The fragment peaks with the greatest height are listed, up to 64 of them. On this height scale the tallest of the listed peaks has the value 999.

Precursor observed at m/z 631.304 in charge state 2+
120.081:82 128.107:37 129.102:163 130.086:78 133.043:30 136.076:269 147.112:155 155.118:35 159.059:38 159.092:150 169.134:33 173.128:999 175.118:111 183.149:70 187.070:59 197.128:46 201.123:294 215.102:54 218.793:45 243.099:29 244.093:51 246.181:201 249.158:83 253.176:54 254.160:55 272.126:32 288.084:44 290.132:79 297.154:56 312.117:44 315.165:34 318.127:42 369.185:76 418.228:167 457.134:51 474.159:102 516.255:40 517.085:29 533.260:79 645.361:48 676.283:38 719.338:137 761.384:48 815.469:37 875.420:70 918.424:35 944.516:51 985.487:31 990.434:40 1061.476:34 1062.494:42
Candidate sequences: {"SLADGVWDGDVK": "confident, 99%"}
Elemental formula: C55H84N14O20
Monoisotopic mass: 1260.5986 Da
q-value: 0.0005
Organism: Proteus mirabilis
Order taken from the database: S1-L2, G5-V6, G9-D10
Ions assigned:
129.10 → y1-H2O
130.09 → y1-NH3
147.11 → y1
159.09 → imm. W
173.13 → a2
187.07 → internal AD
201.12 → b2
215.10 → internal DV
244.09 → internal ADG
246.18 → y2
288.08 → internal DGD
418.23 → y4
474.16 → internal WDGD
533.26 → y5
719.34 → y6
875.42 → y8
990.43 → y9
1061.48 → y10

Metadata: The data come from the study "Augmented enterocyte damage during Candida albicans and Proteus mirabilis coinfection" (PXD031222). The study's record names Candida albicans and Proteus mirabilis HI4320. Recorded for this sample: strain: HI4320; medium: KBM cell culture medium; treatment: none (unconditioned medium); time: 5 h. The proteins were cleaved with trypsin. Acquisition was done on Q Exactive HF.